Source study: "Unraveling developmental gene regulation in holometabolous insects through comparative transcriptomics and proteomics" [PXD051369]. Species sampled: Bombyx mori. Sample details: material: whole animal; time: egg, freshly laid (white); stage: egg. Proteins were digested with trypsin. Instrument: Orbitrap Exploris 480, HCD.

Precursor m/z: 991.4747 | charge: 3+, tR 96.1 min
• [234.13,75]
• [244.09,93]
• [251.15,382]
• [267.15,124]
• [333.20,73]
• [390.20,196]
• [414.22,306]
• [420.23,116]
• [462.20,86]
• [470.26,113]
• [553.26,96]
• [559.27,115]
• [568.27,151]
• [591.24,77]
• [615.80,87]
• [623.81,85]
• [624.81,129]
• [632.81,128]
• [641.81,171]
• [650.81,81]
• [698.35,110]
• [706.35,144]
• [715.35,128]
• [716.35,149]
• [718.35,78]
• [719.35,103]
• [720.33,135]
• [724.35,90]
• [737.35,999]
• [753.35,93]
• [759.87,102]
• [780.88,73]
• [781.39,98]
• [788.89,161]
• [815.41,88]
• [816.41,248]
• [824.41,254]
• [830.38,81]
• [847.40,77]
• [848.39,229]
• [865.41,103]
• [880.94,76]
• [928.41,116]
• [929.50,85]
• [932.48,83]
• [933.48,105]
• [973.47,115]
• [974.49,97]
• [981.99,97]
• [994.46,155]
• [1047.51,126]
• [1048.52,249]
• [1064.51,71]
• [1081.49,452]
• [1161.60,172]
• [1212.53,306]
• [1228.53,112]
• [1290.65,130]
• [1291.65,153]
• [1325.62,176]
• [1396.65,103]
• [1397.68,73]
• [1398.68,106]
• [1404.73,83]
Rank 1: LHYIGH[+15.9949]SQGATTFFALMSEQPSYNEK (prob. 0.95)
Elemental formula: C133H194N34O42S
Calculated mass: 2971.3811 Da
Bond coverage: 14 of 25
From protein: Egg-specific protein (693022, Q17219)
Position in protein: 322-347
Species: Bombyx mori
Stretches of unproven order: L1-H2, I4-S7, Q8-T12, P21-S22, N24-K26
Marked peaks: internal-NE at 244.09, b2 at 251.15, y3 at 390.20, b3 at 414.22, internal-PSYN at 462.20, y4 at 553.26, internal-PSYNE at 591.24, b12-H2O++ at 632.81, b12++ at 641.81, b13-H2O++ at 706.35, b13++ at 715.35, y6-H2O at 719.35, y6-NH3 at 720.33, y6 at 737.35, b14++ at 788.89, b15-H2O++ at 815.41, b7 at 824.41, y7-H2O at 847.40, y7-NH3 at 848.39, y7 at 865.41, b16++ at 880.94, y17-H2O++ at 973.47, y8 at 994.46, y9 at 1081.49, y10 at 1212.53, y11 at 1325.62, y12 at 1396.65